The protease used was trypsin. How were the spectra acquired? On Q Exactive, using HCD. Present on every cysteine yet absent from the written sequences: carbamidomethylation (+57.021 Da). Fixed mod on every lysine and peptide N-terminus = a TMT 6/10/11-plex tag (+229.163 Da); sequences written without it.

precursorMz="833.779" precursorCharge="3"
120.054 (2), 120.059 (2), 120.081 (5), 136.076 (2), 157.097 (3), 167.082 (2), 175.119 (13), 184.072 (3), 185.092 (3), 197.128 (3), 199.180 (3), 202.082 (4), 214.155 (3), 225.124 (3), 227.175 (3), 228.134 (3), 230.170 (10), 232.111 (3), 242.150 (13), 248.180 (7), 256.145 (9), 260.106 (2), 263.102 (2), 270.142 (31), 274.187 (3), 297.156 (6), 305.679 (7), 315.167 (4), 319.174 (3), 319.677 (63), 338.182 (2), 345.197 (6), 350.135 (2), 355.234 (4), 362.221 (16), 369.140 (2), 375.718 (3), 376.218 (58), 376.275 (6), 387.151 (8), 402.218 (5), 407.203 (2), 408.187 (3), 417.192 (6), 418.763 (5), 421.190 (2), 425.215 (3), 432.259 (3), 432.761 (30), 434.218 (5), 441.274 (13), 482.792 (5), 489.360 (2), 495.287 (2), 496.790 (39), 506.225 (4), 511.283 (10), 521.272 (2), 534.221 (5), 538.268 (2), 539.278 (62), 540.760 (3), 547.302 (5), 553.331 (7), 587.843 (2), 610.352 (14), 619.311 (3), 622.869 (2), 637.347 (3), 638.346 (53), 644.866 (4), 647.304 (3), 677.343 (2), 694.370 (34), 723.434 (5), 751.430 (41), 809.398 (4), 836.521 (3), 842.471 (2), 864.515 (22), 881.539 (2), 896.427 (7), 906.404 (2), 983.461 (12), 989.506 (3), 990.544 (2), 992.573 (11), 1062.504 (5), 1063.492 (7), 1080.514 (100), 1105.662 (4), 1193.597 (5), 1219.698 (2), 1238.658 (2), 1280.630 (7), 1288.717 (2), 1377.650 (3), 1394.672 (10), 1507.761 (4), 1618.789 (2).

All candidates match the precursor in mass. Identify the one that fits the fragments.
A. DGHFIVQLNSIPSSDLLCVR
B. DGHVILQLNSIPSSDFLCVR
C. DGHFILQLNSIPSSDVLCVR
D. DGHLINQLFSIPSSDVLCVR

(B)

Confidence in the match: 99%
Annotation:
y1: 175.119
y2: 274.187
y3: 434.218
y4: 547.302
y5: 694.370
y6: 809.398
y7: 896.427
y8: 983.461
y9: 1080.514
y9^2: 540.760
y10: 1193.597
y11: 1280.630
y12: 1394.672
y13: 1507.761
b1: 345.197
b2: 402.218
b3: 539.278
b3^2: 270.142
b4: 638.346
b4^2: 319.677
b5: 751.430
b5^2: 376.218
b6: 864.515
b6^2: 432.761
b7: 992.573
b7^2: 496.790
b8: 1105.662
b8^2: 553.331
b9: 1219.698
b9^2: 610.352
y3-NH3: 417.192
y5-NH3: 677.343
y9-H2O: 1062.504
y9-NH3: 1063.492
y12-NH3: 1377.650
y14-NH3: 1618.789
b3-H2O: 521.272
b10-H2O: 1288.717
b10-H2O^2: 644.866
a3: 511.283
a5: 723.434
a6: 836.521
int. PS-CO: 157.097
int. PS-H2O: 167.082
int. NS-H2O: 184.072
int. PS: 185.092
int. IL-CO: 199.180
int. NS: 202.082
int. LQ-CO: 214.155
int. IL: 227.175
int. LN: 228.134
int. CV-CO: 232.111
int. LQ: 242.150
int. CV: 260.106
int. DF: 263.102
int. LNS-H2O: 297.156
int. LNS: 315.167
int. SDF: 350.135
int. ILQ: 355.234
int. PSSD: 387.151
int. FLC: 421.190
int. PSSDF: 534.221
int. PSSDFL: 647.304
immonium F: 120.081
whole tag: 230.170